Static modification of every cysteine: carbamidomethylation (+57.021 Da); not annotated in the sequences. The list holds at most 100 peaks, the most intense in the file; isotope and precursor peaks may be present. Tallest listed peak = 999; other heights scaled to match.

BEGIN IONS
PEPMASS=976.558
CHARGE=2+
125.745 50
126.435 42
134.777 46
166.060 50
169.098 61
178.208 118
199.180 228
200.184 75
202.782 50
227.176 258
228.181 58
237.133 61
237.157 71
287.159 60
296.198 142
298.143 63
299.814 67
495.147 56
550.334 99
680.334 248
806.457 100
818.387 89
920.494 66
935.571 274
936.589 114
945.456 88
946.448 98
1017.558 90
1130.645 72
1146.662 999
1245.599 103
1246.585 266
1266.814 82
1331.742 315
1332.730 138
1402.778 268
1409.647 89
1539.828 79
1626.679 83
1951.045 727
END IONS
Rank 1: ISLVHAGQPNPPPGIVSIR
P(correct): 0.90
Formula: C88H146N26O24
Monoisotopic mass: 1951.1003 Da
Intensity explained: 40%
Bonds covered: 5 of 18
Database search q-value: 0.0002
Source protein: Iroquois-class homeodomain protein IRX-5-like isoform X1 (LOC113505420, A0A7E5WTL4)
Precursor neutral mass: 1951.101 Da
Residues whose order the peaks leave open: I1-V4, G7-Q8, P9-N10, P11-R19
Fragment assignments: [(237.13, "VH internal"), (296.20, "b3-H2O"), (550.33, "b5"), (806.46, "b8"), (935.57, "y9"), (1017.56, "b10"), (1146.66, "y11"), (1331.74, "y13"), (1402.78, "y14"), (1539.83, "y15")]

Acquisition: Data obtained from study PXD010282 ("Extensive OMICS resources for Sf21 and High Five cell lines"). The study covers Spodoptera frugiperda and Trichoplusia ni. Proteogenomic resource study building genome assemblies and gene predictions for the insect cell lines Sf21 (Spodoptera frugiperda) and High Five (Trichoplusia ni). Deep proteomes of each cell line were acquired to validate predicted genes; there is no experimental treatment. Sample conditions: strain: High Five; material: cells; extract: tryptic peptides, high pH reversed-phase prefractionated; method: MaxQuant Andromeda peak list, HCD FTMS. For digestion, trypsin was used. The peak lists were processed by MaxQuant, which moves fragments of known charge to their 1+ m/z.